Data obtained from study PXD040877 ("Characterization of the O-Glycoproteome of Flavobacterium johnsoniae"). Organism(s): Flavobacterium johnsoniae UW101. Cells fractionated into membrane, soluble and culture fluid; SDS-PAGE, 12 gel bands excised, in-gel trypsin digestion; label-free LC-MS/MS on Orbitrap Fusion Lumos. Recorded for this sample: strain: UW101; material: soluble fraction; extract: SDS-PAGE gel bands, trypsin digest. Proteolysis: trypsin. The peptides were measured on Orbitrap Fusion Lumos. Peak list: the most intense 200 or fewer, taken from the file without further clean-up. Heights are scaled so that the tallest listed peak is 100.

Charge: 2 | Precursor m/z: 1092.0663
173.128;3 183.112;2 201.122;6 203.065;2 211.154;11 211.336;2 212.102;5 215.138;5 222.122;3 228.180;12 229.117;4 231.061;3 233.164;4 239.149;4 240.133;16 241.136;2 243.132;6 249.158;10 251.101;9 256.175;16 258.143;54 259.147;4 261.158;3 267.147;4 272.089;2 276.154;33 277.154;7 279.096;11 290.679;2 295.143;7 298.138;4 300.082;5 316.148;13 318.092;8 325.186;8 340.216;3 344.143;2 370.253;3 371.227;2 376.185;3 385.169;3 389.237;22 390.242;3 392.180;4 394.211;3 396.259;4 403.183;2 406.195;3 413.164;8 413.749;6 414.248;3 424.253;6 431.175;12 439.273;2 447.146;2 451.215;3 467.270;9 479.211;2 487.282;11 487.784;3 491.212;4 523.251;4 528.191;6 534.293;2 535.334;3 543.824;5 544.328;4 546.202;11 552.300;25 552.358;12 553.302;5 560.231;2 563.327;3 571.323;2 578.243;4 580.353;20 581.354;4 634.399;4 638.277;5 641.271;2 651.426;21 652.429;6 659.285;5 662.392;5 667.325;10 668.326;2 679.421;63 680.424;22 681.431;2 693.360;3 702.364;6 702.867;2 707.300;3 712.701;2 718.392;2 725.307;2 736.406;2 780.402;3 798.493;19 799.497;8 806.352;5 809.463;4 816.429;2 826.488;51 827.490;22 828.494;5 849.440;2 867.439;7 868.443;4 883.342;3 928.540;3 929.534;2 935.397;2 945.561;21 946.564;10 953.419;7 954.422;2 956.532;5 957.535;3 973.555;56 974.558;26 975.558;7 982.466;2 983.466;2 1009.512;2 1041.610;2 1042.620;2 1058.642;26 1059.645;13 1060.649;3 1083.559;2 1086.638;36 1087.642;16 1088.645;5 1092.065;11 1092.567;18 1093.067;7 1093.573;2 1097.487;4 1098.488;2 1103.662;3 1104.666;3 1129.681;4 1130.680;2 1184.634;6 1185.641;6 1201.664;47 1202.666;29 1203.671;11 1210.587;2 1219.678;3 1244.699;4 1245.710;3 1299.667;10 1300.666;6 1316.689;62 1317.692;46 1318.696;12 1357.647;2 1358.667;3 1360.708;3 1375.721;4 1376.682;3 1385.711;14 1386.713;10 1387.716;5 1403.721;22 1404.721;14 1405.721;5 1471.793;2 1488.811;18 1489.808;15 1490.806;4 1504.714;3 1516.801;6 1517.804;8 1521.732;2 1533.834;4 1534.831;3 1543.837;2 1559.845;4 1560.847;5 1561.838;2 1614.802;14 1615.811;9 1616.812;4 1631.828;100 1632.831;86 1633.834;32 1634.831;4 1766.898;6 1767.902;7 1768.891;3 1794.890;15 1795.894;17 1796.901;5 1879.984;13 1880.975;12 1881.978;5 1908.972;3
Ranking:
  RVPNLVFFIDDSLDYIEK [99%]
Chemical formula: C102H155N23O30 | Error: -5.9 ppm | Share of listed intensity explained: 86% | Bond coverage: 14 of 17 | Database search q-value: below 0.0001 | Protein match: Ribosome-binding factor A (rbfA, A5FL10) | Location: 89-106 | Neutral mass: 2182.118 Da | Order taken from the database: R1-V2, P3-N4, E17-K18
Annotation: y_2 (276.15); y_3 (389.24); y_4 (552.30); y_5 (667.33); y_6 (780.40); y_7 (867.44); y_8 (982.47); y_9 (1097.49); y_11 (1357.65); y_12 (1504.71); b_2 (256.18); b_4 (467.27); b_5 (580.35); b_6 (679.42); b_7 (826.49); b_8 (973.56); b_9 (1086.64); b_9(2+) (543.82); b_10 (1201.66); b_11 (1316.69); b_12 (1403.72); b_12(2+) (702.36); b_13 (1516.80); b_14 (1631.83); b_15 (1794.89); y_2-H2O (258.14); y_3-H2O (371.23); y_4-H2O (534.29); b_2-NH3 (239.15); b_5-NH3 (563.33); b_6-NH3 (662.39); b_7-NH3 (809.46); b_8-NH3 (956.53); b_10-NH3 (1184.63); b_11-NH3 (1299.67); b_12-H2O (1385.71); b_12-H2O(2+) (693.36); b_14-NH3 (1614.80); a_2 (228.18); a_4 (439.27); a_5 (552.36); a_6 (651.43); a_7 (798.49); a_8 (945.56); a_9 (1058.64); a_12 (1375.72); a_13 (1488.81); a_15 (1766.90); p-NH3(2+) (1083.56); p(2+) (1092.07); int(SL-CO) (173.13); int(SL-H2O) (183.11); int(SL) (201.12); int(DS) (203.07); int(PN) (212.10); int(IE-CO) (215.14); int(ID) (229.12); int(DD) (231.06); int(FI-CO) (233.16); int(IE) (243.13); int(YI-CO) (249.16); int(DY-CO) (251.10); int(FI) (261.16); int(FF-CO) (267.15); int(YI) (277.15); int(DY) (279.10); int(FF) (295.14); int(DSL-H2O) (298.14); int(DDS-H2O) (300.08); int(DSL) (316.15); int(DDS) (318.09); int(PNL) (325.19); int(IDD) (344.14); int(FID) (376.19); int(LDY) (392.18); int(VFF) (394.21); int(YIE) (406.20); int(VPNL) (424.25); int(IDDS) (431.18); int(SLDY) (479.21); int(FIDD) (491.21); int(FFID) (523.25); int(PNLVF) (571.32); int(PNLVFF) (718.39); y_2-H2O isotope (259.15); y_3 isotope (390.24); b_9(2+) isotope (544.33); y_4 isotope (553.30); b_5 isotope (581.35); a_6 isotope (652.43); y_5 isotope (668.33); b_6 isotope (680.42); b_6 2nd isotope (681.43); b_12(2+) isotope (702.87); a_7 isotope (799.50); b_7 isotope (827.49); b_7 2nd isotope (828.49); y_7 isotope (868.44); a_8 isotope (946.56); b_8-NH3 isotope (957.54); b_8 isotope (974.56); b_8 2nd isotope (975.56); y_8 isotope (983.47); a_9 isotope (1059.65); a_9 2nd isotope (1060.65); b_9 isotope (1087.64); b_9 2nd isotope (1088.65); p(2+) isotope (1092.57); p(2+) 2nd isotope (1093.07); p(2+) 3rd isotope (1093.57); y_9 isotope (1098.49); b_10-NH3 isotope (1185.64); b_10 isotope (1202.67); b_10 2nd isotope (1203.67); b_11-NH3 isotope (1300.67); b_11 isotope (1317.69); b_11 2nd isotope (1318.70); b_12-H2O isotope (1386.71); b_12-H2O 2nd isotope (1387.72); b_12 isotope (1404.72); b_12 2nd isotope (1405.72); a_13 isotope (1489.81); a_13 2nd isotope (1490.81); b_13 isotope (1517.80); b_14-NH3 isotope (1615.81); b_14-NH3 2nd isotope (1616.81); b_14 isotope (1632.83); b_14 2nd isotope (1633.83); b_14 3rd isotope (1634.83); a_15 isotope (1767.90); a_15 2nd isotope (1768.89); b_15 isotope (1795.89); b_15 2nd isotope (1796.90)